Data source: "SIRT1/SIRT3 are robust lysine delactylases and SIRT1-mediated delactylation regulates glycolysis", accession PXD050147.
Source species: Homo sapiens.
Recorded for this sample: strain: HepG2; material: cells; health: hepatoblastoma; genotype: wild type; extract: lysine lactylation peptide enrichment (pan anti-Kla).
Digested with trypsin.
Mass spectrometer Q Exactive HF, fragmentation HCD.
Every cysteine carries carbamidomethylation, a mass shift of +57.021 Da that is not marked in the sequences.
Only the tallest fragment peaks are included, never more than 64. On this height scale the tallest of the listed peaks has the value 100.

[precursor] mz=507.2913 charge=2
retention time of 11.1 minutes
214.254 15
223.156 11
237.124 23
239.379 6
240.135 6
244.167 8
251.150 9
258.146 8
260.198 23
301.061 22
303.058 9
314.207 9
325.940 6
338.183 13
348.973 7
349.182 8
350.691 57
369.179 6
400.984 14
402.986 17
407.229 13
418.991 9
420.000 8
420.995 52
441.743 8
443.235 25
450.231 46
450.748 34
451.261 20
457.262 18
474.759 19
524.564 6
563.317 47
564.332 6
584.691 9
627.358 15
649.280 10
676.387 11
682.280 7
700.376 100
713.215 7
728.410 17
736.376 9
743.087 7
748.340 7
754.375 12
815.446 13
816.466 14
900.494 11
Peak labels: 349.182 y3+ +SSR, 450.231 y4+ +T, 563.317 y5+ +L, 700.376 y6+ +H, 350.691 y6++, 900.494 y7+ +K(+72.02), 450.748 y7++, 314.207 b2+ +IK(+72.02), 451.261 b3+ +H, 441.743 y7-H2O++, 223.156 int. HL-CO, 251.150 int. HL, 338.183 int. K(+72.02)H
Likeliest peptide: IK(+72.02)HLTSSR (90%)
Molecular formula: C43H76N14O14
Precursor error: +1.5 ppm
Bonds covered: 5 of 7
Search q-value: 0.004
Protein: Zinc finger protein 217 (ZNF217, O75362)
Protein positions: 464-471